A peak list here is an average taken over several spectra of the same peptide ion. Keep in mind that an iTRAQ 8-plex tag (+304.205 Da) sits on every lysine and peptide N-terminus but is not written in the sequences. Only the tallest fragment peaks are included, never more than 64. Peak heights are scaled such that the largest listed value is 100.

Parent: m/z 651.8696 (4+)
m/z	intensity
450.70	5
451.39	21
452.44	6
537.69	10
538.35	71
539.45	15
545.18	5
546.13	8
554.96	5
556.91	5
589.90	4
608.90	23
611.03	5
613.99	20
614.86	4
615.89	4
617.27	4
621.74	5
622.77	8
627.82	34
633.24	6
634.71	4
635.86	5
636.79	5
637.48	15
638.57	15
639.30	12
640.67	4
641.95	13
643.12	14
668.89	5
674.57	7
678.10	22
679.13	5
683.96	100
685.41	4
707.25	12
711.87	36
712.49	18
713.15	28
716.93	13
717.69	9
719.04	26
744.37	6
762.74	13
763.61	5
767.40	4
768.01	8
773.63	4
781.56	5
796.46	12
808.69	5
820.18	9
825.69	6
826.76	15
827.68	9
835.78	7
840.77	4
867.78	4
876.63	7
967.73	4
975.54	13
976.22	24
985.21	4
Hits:
1. VERPQVVNPVTENGGSVSK (0.99)
Modified residues: only the fixed ones
Molecular formula: C98[13C]14H190N32[15N]2O36
Calculated monoisotopic mass: 2603.4492 Da
Matched intensity: 26%
Protein match: Protein CLMP1 (CLMP1, O48802)
Position in protein: 231-249
Species: Arabidopsis thaliana
Order taken from the database: V1-V6, V7-N8, P9-V10, E12-G14, G15-S16
Peak annotations: 451.39 = y1; 538.35 = y2; 637.48 = y3; 781.56 = y5; 796.46 = y13^2; 613.99 = b8^2; 711.87 = b10^2; 762.74 = b11^2; 452.44 = y1+i; 539.45 = y2+i

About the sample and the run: The sample is from Arabidopsis thaliana. Fragmentation: CID. Fragment tolerance: 0.5 m/z.